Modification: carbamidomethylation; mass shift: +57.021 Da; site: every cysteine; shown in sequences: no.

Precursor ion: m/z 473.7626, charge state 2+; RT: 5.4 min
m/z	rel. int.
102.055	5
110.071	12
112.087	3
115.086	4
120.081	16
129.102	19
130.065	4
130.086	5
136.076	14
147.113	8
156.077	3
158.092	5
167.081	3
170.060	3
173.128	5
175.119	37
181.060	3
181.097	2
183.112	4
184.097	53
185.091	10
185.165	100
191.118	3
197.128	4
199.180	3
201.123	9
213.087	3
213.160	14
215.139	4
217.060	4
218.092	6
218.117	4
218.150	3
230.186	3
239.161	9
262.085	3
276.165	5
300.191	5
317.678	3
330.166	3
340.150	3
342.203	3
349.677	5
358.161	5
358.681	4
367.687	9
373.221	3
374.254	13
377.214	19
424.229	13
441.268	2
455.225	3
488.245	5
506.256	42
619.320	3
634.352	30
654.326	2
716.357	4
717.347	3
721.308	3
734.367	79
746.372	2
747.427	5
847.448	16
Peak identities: [(102.055, "imm. E"), (112.087, "imm. R-NH3"), (158.092, "y1-NH3"), (175.119, "y1"), (185.165, "a2"), (213.160, "b2"), (276.165, "y2"), (330.166, "int(K[Succinyl]E-CO)"), (340.150, "int(K[Succinyl]E-H2O)"), (342.203, "int(IK[Succinyl])"), (358.161, "int(K[Succinyl]E)"), (358.681, "y5-H2O++"), (367.687, "y5++"), (377.214, "y3"), (424.229, "y6++"), (441.268, "b3"), (488.245, "y4-H2O"), (506.256, "y4"), (716.357, "y5-H2O"), (734.367, "y5"), (847.448, "y6")]
Best hit: VIK[Succinyl]ETTR - high, 99%
Mods: succinylation on K3
Formula: C40H71N11O15
Bond coverage: 6 of 6
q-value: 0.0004
Protein: Mitochondrial carrier homolog 2 (Mtch2, Q791V5)
Location: 120-126
Precursor neutral mass: 945.511 Da
Order not shown by the fragments: none

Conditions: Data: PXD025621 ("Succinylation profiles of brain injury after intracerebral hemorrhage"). Organism(s): Mus musculus. Proteins were digested with trypsin. Note that the data were acquired on Q Exactive HF with HCD fragmentation.